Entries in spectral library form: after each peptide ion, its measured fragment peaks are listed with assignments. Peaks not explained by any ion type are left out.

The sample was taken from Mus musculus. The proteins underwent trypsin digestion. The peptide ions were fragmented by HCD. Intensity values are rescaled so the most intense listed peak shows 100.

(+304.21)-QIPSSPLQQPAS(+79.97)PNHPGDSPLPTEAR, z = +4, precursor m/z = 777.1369
110.071 7 H immonium
167.081 5 PS-H2O internal
175.118 9 y1
183.149 15 IP-CO internal
185.092 5 PS internal
211.143 9 IP internal
226.118 3 QP internal
246.155 16 y2
257.124 7 QQ internal
305.214 7 whole tag
339.202 20 PLQ internal
349.162 4 PNH internal
433.272 55 b1
467.260 7 PLQQ internal
518.361 14 a2
546.356 100 b2
570.286 14 y11++
573.298 26 y5
629.811 9 y12-H2O++
638.816 14 y12++
668.371 4 y6-H2O
684.248 4 PAS(+79.97)PNH internal
712.430 6 b4-H2O
730.440 11 b4
735.850 3 y14-NH3++
744.360 15 y14++
778.874 29 y15-H3PO4++
783.433 17 y7
789.477 9 a5
799.461 28 b5-H2O
814.392 7 y16-H3PO4++
817.472 39 b5
862.919 47 y17-H3PO4++
870.465 43 y8
911.906 14 y17++
967.421 4 y18-NH3++
985.494 4 y9
990.975 4 y19-H3PO4++
999.614 4 a7
1027.609 7 b7
1039.972 4 y19++
1042.511 7 y10
1121.554 5 y11-H2O
1139.566 68 y11
1155.660 6 b8
1276.623 7 y12
1487.716 4 y14
1724.827 4 y17-H3PO4
How sure: 0.99

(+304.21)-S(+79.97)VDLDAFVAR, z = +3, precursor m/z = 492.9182
120.081 22 F immonium
143.118 1 VA-CO internal
158.092 6 y1-NH3
159.076 3 DA-CO internal
171.113 1 VA internal
175.119 24 y1
187.071 3 DA internal
191.117 4 AF-CO internal
201.123 10 DL-CO internal
219.112 5 AF internal
219.149 4 FV-CO internal
229.118 10 DL internal
229.129 11 y2-NH3
246.156 16 y2
246.650 1 y4++
247.144 3 FV internal
300.155 2 LDA internal
305.214 5 whole tag
318.181 3 AFV internal
328.196 3 y3-NH3
334.139 10 DAF internal
344.144 2 DLD internal
345.224 27 y3
433.207 2 DAFV internal
472.212 1 b1
473.303 34 b2-H3PO4
475.265 2 y4-NH3
546.301 2 y5-NH3
563.328 50 y5
588.329 100 b3-H3PO4
660.345 5 y6-H2O
678.355 53 y6
686.306 23 b3
701.412 5 b4-H3PO4
791.438 7 y7
816.440 11 b5-H3PO4
887.477 5 b6-H3PO4
896.399 1 b5-H2O
914.415 2 b5
How sure: 0.99

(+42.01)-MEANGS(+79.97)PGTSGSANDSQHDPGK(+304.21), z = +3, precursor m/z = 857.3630
110.071 6 H immonium
146.063 13 a1
155.081 4 PG internal
174.058 21 b1
186.087 2 AN internal
230.077 1 ND internal
253.092 9 HD internal
285.090 1 b2-H2O
297.119 5 EAN-H2O internal
303.100 31 b2
303.200 3 y3++
305.214 3 whole tag
315.129 3 EAN internal
339.070 2 NGS(+79.97) internal
374.137 9 b3
429.242 4 y5++
451.319 11 y1
468.182 3 DSQH internal
508.340 9 y2
536.787 2 y7++
545.199 1 b5
587.380 2 y3-H2O
605.392 100 y3
651.322 2 y9++
651.823 3 y9++ isotope
686.840 2 y10++
687.342 3 y10++ isotope
720.418 17 y4
730.356 2 y11++
730.857 2 y11++ isotope
750.360 2 y12-NH3++
758.867 6 y12++
759.368 6 y12++ isotope
768.288 3 b8-H3PO4
793.874 3 y13-NH3++
802.381 5 y13++
802.884 7 y13++ isotope
852.904 3 y14++
853.406 4 y14++ isotope
872.413 1 y15-H2O++
872.911 4 y15-NH3++
881.416 5 y15++
881.918 7 y15++ isotope
921.437 4 y16-NH3++
929.942 5 y16++
930.443 10 y16++ isotope
968.509 2 y6-NH3
992.960 2 y18-H3PO4++
993.463 4 y18-H3PO4++ isotope
1072.565 3 y7
1100.422 2 b12-H3PO4
How sure: 0.99